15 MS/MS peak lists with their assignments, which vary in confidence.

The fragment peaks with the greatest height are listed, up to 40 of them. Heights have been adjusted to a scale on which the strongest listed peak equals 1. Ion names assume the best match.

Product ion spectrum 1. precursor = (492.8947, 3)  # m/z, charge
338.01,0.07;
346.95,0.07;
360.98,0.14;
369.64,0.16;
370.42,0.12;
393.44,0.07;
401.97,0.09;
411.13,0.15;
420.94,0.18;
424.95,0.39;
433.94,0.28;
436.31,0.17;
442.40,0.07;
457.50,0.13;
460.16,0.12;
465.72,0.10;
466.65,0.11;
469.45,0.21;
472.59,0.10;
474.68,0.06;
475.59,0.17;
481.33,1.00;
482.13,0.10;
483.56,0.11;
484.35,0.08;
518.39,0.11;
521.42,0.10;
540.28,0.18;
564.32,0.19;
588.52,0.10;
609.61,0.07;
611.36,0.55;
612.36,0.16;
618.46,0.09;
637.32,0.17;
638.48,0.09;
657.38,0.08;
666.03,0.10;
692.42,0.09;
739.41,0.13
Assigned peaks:
m/z 369.64: b6++
m/z 411.13: y3
m/z 420.94: y7++
m/z 424.95: b7-H2O++
m/z 433.94: b7++
m/z 469.45: b8++
m/z 540.28: y4
m/z 609.61: y10++
m/z 611.36: y5
m/z 612.36: y5 iso1
m/z 637.32: b5
m/z 638.48: b5 iso1
m/z 666.03: b11++ or y11-H2O++
m/z 739.41: y6
Leading candidate: KMM(ox)TETQAEYTK (confidence 60%); or KM(ox)MTETQAEYTK (confidence 35%)

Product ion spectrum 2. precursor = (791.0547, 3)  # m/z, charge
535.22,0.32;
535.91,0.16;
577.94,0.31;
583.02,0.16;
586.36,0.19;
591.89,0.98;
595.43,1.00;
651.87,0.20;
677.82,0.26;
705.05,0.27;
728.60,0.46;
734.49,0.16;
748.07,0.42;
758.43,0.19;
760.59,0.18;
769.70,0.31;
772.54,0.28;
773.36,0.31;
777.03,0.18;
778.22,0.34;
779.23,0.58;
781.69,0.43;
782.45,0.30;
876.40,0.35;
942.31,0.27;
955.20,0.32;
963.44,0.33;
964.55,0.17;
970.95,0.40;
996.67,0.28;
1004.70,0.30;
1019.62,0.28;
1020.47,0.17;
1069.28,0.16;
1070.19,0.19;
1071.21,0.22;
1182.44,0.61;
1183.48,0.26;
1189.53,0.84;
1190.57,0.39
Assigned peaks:
m/z 535.22: b8++
m/z 586.36: y11-H2O++
m/z 591.89: b9++
m/z 595.43: y11++
m/z 651.87: y12++
m/z 705.05: b11++
m/z 748.07: b12++
m/z 779.23: y7
m/z 876.40: y8
m/z 955.20: b7
m/z 963.44: y9
m/z 964.55: y9 iso1
m/z 1019.62: y18++
m/z 1069.28: b18++ or b8
m/z 1182.44: b9
m/z 1183.48: b9 iso1
m/z 1189.53: y11
m/z 1190.57: y11 iso1
Leading candidate: FWAHEHFNLPESPDIVAFSK (confidence 90%)
Molecular formula: C113H155N27O30
Theoretical neutral mass: 2370.1433 Da
Bond coverage: 7 of 19

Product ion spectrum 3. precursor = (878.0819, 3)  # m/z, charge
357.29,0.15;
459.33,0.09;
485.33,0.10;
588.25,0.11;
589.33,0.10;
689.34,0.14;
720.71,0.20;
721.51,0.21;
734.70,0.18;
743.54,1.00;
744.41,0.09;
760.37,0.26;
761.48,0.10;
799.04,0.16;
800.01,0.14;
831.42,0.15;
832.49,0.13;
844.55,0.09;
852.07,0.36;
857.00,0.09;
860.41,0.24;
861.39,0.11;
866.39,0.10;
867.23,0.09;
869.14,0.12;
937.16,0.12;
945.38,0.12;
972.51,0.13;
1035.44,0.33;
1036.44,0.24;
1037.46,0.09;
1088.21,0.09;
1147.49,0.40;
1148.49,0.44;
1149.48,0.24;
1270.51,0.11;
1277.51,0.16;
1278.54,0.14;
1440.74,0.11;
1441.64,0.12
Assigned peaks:
m/z 459.33: y4
m/z 588.25: y5
m/z 689.34: y6
m/z 743.54: y14++
m/z 760.37: y7
m/z 761.48: y7 iso1
m/z 831.42: y8
m/z 844.55: b16++
m/z 860.41: b8
m/z 861.39: b8 iso1
m/z 937.16: b18++
m/z 945.38: y9
m/z 972.51: b19++
m/z 1147.49: b11
Leading candidate: SKATEDDISSLPEADQNAATENGIR (confidence 90%)
Molecular formula: C106H174N32O46
Theoretical neutral mass: 2631.2260 Da
Bond coverage: 8 of 24
From protein: Translocating chain-associated membrane protein (A0A8W8NPU0)
Location: 341-365

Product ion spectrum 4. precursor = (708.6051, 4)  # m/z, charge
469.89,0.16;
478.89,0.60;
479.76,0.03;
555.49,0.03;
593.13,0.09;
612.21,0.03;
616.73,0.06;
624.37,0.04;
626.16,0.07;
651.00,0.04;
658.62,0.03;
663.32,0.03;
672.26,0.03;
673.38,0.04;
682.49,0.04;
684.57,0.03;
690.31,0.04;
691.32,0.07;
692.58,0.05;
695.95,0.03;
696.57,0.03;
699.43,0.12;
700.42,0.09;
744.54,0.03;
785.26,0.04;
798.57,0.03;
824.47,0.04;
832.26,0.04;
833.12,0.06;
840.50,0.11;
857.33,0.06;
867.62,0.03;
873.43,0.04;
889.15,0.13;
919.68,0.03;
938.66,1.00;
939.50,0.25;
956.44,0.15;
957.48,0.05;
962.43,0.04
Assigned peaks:
m/z 478.89: y9++
m/z 593.13: b15+++
m/z 840.50: b14++
m/z 889.15: b15++
m/z 938.66: b16++
m/z 956.44: y9
m/z 957.48: y9 iso1
m/z 962.43: b8
Leading candidate: DFLDDKVEPYLKSEPVPDNTDAPVK (confidence 90%)
Molecular formula: C127H195N29O44
Theoretical neutral mass: 2830.3913 Da
Bond coverage: 4 of 24

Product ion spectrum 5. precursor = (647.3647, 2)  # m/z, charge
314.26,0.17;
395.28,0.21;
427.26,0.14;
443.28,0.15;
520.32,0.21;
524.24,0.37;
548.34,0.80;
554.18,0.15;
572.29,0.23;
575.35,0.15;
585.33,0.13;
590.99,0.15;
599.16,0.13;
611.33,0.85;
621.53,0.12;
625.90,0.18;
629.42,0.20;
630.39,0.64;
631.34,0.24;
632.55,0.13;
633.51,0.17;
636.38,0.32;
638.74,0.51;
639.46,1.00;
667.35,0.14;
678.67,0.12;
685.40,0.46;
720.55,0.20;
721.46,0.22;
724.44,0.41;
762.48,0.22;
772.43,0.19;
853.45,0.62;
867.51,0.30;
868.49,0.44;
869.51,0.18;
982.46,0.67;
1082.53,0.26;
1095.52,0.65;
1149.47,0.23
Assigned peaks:
m/z 427.26: b4
m/z 520.32: y4
m/z 633.51: y5
m/z 638.74: prec-H2O++
m/z 720.55: y6
m/z 867.51: y7
Leading candidate: VLDVFSITLMR (confidence 90%)
Molecular formula: C59H100N14O16S
Theoretical neutral mass: 1292.7162 Da
Bond coverage: 4 of 10

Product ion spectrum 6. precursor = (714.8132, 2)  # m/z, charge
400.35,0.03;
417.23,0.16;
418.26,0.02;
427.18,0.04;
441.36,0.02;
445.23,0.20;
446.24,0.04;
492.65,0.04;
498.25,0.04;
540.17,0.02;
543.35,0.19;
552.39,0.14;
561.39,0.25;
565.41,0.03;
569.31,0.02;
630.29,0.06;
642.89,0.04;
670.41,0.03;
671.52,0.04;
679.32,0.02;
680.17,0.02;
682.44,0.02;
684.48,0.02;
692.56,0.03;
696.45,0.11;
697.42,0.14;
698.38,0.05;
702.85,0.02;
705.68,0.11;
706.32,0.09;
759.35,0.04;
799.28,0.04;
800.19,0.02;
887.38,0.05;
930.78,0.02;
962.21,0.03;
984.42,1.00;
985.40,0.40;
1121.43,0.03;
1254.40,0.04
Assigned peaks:
m/z 417.23: a4
m/z 427.18: b4-H2O
m/z 445.23: b4
m/z 446.24: b4 iso1
m/z 492.65: y7++
m/z 552.39: y8-H2O++
m/z 561.39: y8++
m/z 630.29: y4
m/z 642.89: y9++
m/z 670.41: b6
m/z 671.52: y10++
m/z 705.68: prec-H2O++
m/z 759.35: y5
m/z 799.28: b7
m/z 800.19: b7 iso1
m/z 887.38: y6
m/z 984.42: y7
m/z 985.40: y7 iso1
m/z 1121.43: y8
m/z 1254.40: b10
Leading candidate: SGYHPQEYYER (confidence 99%)
Molecular formula: C64H85N17O21
Theoretical neutral mass: 1427.6106 Da
Bond coverage: 8 of 10

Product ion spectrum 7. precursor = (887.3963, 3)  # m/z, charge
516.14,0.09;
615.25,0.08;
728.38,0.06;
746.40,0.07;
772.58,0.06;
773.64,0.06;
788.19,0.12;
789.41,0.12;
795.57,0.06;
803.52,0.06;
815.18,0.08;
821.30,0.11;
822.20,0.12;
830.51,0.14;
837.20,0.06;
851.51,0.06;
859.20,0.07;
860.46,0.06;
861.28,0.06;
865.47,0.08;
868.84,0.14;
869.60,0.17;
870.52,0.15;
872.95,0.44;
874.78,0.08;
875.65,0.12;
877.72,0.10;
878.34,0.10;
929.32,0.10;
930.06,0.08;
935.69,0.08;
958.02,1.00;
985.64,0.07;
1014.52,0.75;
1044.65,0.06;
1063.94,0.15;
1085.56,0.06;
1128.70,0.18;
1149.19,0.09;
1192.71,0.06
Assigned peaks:
m/z 615.25: b5-H2O
m/z 728.38: b6-H2O
m/z 746.40: b6
m/z 795.57: y20+++
m/z 822.20: b14++
m/z 872.95: y14++
m/z 929.32: y15++ or b16++
m/z 958.02: y16++
m/z 1014.52: y17++
m/z 1063.94: y18++
m/z 1128.70: y19++
m/z 1192.71: y20++
Leading candidate: EFQEVIGIDYSQSFVDAC(cam)EHMR (confidence 90%)
Molecular formula: C115H170N30O39S2
Theoretical neutral mass: 2659.1683 Da
Bond coverage: 7 of 21

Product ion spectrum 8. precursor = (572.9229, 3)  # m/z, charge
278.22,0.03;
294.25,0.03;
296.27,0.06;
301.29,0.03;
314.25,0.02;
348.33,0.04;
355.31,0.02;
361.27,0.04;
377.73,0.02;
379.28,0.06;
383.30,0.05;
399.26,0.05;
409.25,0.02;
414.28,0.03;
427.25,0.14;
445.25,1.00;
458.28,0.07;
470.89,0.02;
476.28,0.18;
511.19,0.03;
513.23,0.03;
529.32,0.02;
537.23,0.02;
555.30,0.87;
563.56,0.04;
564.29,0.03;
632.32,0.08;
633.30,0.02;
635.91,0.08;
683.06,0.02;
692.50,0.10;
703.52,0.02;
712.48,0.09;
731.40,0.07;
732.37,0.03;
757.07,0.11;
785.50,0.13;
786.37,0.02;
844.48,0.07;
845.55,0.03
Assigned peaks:
m/z 294.25: y2
m/z 409.25: y3
m/z 635.91: y11++
m/z 692.50: y12++
m/z 712.48: b13++
m/z 757.07: y13++
m/z 785.50: y14++
Leading candidate: FGELNTDADGKC(cam)DFK (confidence 90%)
Molecular formula: C73H109N19O27S
Theoretical neutral mass: 1715.7461 Da
Bond coverage: 6 of 14
From protein: Transmembrane 9 superfamily member (A0A8W8J331)
Location: 198-212

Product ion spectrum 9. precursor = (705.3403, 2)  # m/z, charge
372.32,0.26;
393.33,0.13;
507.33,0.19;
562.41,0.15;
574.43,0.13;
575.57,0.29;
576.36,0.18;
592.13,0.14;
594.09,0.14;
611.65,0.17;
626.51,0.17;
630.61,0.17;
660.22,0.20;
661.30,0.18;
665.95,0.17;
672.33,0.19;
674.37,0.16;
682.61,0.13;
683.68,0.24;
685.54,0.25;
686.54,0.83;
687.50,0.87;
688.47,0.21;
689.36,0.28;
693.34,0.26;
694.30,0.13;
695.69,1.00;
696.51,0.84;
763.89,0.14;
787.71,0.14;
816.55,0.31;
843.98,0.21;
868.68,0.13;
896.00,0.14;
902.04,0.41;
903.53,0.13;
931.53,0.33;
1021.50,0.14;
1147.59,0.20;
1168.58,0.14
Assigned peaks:
m/z 507.33: y5
m/z 574.43: y11++
m/z 594.09: b5
m/z 689.36: b6-H2O
m/z 816.55: y8
m/z 903.53: b8
m/z 931.53: y9
m/z 1147.59: y11
Leading candidate: FDSEDLPVSTATK (confidence 90%)
Molecular formula: C61H96N14O24
Theoretical neutral mass: 1408.6722 Da
Bond coverage: 4 of 12

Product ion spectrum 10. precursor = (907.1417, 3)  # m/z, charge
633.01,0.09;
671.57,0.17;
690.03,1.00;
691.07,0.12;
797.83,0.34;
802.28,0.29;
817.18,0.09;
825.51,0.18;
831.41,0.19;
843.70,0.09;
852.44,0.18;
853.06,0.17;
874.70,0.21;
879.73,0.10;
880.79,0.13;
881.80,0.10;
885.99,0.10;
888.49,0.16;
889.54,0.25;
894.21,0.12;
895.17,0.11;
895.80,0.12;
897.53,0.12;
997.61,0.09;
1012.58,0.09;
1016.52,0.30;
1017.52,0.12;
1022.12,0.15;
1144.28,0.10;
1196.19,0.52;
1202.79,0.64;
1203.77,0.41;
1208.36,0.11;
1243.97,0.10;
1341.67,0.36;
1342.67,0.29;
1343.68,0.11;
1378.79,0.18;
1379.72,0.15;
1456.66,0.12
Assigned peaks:
m/z 671.57: y12++
m/z 690.03: b12++
m/z 852.44: b15++
m/z 1016.52: y9
m/z 1017.52: y9 iso1
m/z 1022.12: b18++
m/z 1144.28: b20++
m/z 1208.36: b21++
m/z 1243.97: b22++
m/z 1341.67: y12
m/z 1342.67: y12 iso1
m/z 1378.79: b12
m/z 1379.72: b12 iso1
m/z 1456.66: y13
Leading candidate: REPPKVDLSQLDPNNPELMLQASK (confidence 90%)
Molecular formula: C117H195N33O39S
Theoretical neutral mass: 2718.4011 Da
Bond coverage: 7 of 23

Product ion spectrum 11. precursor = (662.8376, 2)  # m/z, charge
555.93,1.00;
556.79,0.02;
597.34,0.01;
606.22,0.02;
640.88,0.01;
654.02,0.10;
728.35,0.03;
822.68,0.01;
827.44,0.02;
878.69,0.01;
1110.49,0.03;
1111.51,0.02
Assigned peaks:
m/z 555.93: y8++
m/z 597.34: b5
m/z 654.02: prec-H2O++
m/z 728.35: y5
m/z 827.44: y6
m/z 1110.49: y8
m/z 1111.51: y8 iso1
Leading candidate: LTPWVEYNFR (confidence 90%)
Molecular formula: C64H89N15O16
Theoretical neutral mass: 1323.6612 Da
Bond coverage: 3 of 9

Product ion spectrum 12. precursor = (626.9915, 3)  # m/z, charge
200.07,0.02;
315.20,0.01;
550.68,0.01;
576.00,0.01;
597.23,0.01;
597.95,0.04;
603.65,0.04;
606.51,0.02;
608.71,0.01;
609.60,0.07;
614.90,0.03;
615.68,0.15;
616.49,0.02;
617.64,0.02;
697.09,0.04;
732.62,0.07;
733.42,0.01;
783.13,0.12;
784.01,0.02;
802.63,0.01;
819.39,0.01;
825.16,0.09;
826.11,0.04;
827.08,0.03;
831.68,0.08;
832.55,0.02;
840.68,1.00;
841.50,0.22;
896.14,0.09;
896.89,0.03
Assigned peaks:
m/z 200.07: b2
m/z 603.65: y15+++
m/z 697.09: y11++
m/z 732.62: y12++
m/z 783.13: y13++
m/z 831.68: y14-H2O++
m/z 840.68: y14++
Leading candidate: AQDTAELFFEDVRLPK (confidence 90%)
Molecular formula: C85H131N21O27
Theoretical neutral mass: 1877.9523 Da
Bond coverage: 5 of 15

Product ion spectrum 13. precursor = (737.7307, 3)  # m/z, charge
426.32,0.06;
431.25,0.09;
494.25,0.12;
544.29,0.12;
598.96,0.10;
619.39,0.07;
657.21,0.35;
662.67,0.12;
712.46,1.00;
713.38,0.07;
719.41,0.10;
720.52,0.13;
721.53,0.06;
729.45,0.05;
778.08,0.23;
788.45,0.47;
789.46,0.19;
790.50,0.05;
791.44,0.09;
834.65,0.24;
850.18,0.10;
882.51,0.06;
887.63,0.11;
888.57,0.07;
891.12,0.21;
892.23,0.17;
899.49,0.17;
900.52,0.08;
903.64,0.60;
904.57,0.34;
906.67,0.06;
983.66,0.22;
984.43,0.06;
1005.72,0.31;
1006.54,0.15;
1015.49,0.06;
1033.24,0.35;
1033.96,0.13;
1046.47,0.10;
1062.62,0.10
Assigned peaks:
m/z 431.25: y4
m/z 544.29: y5
m/z 598.96: b13++
m/z 662.67: b14++
m/z 712.46: b15++
m/z 778.08: y14++ or b16++
m/z 788.45: y7
m/z 789.46: y7 iso1
m/z 834.65: b17++
m/z 850.18: y16++
m/z 887.63: y8
m/z 888.57: y8 iso1
m/z 891.12: b18++
m/z 899.49: b10
m/z 900.52: b10 iso1
m/z 906.67: y17++
m/z 983.66: b20++
m/z 1015.49: y9
m/z 1033.24: b21++
Leading candidate: LGAASLGSNQPEAQVMIINAVK (confidence 90%)
Molecular formula: C95H163N27O31S
Theoretical neutral mass: 2210.1729 Da
Bond coverage: 10 of 21

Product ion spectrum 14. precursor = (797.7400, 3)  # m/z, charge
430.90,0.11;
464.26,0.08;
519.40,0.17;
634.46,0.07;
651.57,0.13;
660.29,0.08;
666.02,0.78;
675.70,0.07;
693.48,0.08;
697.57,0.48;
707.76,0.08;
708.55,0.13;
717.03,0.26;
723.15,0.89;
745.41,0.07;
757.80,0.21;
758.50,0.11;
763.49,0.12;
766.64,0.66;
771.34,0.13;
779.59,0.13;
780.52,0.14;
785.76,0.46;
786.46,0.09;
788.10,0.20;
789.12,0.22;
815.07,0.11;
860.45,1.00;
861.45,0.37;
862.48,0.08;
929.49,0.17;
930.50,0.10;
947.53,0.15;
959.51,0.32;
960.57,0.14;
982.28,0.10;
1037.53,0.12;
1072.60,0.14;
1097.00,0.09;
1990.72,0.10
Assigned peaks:
m/z 430.90: b7++ or y8++
m/z 651.57: b11-H2O++
m/z 660.29: b11++
m/z 717.03: b12++
m/z 723.15: y13++
m/z 763.49: y7 or b6
m/z 766.64: y14++ or b13++
m/z 815.07: y15++ or b14++
m/z 860.45: y8 or b7
m/z 929.49: b8-H2O
m/z 947.53: b8
m/z 959.51: y9
m/z 960.57: y9 iso1
m/z 1072.60: y10
Leading candidate: EYKVENPSPQFIVPTEISEGK (confidence 90%)
Molecular formula: C108H167N25O36
Theoretical neutral mass: 2390.2006 Da
Bond coverage: 3 of 20

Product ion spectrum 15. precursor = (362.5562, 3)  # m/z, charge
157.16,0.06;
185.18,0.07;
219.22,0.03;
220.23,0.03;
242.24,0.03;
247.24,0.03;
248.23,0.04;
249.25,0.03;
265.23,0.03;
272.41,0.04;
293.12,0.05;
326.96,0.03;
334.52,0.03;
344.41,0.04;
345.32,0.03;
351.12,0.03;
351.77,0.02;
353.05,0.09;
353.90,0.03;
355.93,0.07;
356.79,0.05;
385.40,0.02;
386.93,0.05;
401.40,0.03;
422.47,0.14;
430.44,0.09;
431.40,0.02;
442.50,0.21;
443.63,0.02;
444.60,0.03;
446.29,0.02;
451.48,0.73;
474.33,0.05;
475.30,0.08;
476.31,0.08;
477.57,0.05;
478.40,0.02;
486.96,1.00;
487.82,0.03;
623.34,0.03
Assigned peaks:
m/z 157.16: a2
m/z 185.18: b2
m/z 442.50: y8-H2O++
m/z 451.48: y8++
m/z 486.96: y9++
Leading candidate: IAEALALKEK (confidence 75%)

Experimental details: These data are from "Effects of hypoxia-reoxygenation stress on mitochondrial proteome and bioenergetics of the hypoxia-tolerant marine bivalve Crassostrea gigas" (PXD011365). Biological source: Magallana gigas. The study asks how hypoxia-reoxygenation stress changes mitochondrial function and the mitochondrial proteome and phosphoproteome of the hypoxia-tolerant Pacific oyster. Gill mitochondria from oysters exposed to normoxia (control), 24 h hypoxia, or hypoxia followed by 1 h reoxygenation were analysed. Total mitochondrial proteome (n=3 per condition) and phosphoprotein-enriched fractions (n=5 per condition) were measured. Digestion enzyme: trypsin. The fragment scans are low resolution (about ±0.5 m/z).